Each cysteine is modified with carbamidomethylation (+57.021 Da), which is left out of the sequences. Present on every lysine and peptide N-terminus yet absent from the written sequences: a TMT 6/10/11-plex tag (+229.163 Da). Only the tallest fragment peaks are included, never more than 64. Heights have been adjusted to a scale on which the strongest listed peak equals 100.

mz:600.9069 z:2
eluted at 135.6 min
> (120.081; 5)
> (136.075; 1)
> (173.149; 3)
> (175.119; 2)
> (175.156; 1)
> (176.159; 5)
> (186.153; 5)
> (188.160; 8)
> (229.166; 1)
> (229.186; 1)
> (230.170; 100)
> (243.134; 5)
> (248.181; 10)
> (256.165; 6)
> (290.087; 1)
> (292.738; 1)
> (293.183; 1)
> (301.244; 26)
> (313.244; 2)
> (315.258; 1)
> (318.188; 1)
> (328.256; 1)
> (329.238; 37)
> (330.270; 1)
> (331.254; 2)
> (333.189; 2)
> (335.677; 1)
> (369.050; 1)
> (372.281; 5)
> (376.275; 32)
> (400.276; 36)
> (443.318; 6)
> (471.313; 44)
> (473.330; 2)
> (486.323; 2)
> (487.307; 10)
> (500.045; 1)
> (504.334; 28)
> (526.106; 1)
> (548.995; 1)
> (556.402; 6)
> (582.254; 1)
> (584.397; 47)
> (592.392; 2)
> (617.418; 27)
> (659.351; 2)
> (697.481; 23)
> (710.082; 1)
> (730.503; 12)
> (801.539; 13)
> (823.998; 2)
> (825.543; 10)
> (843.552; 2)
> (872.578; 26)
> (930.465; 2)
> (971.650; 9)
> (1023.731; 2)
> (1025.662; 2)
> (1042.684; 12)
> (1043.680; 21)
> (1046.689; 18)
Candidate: VAALIQK (confidence 80%); else VAALLQK (confidence 20%)
Interpreted peaks, assuming the first: 230.170 (cleaved tag) | 584.397 (b4+) | 471.313 (b3+) | 329.238 (b1+) | 400.276 (b2+) | 376.275 (y1+) | 504.334 (y2+) | 617.418 (y3+) | 301.244 (a1+) | 872.578 (y6+) | 697.481 (b5+) | 801.539 (y5+) | 730.503 (y4+) | 487.307 (y2-NH3+) | 825.543 (b6+) | 556.402 (a4+) | 256.165 (internal AAL) | 443.318 (a3+) | 372.281 (a2+) | 486.323 (y2-H2O+) | 592.392 (parent-NH3++)

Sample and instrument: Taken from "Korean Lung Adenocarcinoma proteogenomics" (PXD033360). Origin (species): Homo sapiens. Sample details: material: lung tissue; clinical group: never-smoker lung adenocarcinoma without EGFR or ALK alteration; extract: tryptic peptides, high-pH reversed-phase fraction, global proteome; fraction: 4. Enzyme: trypsin. Spectra were acquired by HCD fragmentation; the instrument was Q Exactive.